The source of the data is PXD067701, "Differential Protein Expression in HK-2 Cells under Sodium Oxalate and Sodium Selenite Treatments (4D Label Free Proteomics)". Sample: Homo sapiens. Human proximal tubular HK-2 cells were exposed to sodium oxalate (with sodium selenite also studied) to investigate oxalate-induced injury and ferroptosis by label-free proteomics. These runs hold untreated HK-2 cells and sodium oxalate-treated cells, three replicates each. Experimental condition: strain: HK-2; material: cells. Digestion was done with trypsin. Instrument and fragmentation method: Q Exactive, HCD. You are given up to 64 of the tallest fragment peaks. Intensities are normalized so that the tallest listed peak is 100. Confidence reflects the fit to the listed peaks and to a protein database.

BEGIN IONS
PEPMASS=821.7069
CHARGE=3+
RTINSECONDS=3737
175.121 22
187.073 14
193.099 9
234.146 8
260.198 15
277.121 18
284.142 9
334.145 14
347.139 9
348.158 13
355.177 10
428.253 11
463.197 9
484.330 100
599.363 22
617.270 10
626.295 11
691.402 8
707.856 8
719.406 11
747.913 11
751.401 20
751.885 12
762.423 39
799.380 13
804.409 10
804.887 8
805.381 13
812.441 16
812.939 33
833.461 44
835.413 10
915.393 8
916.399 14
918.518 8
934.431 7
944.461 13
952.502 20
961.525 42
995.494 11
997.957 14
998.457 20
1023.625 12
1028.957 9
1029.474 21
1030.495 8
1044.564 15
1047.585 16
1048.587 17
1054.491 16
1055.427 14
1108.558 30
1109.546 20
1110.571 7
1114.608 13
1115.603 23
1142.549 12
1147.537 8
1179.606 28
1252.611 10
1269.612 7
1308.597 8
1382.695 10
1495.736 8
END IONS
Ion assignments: 234.146 y2 +SK, 995.494 y8, 1108.558 y9 +I, 1252.611 y11 +SG, 1028.957 y18++, 193.099 a2
Proposed peptide: GYWSDWSEEASGITYEDRPSK
Probability: 90%
Formula: C109H151N27O39; Monoisotopic mass: 2462.0662 Da; Precursor mass error: +13.2 ppm; Matched intensity: 7%; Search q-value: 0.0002; Residues whose order the peaks leave open: G1-W3, S4-A10, S11-G12, T14-P19, S20-K21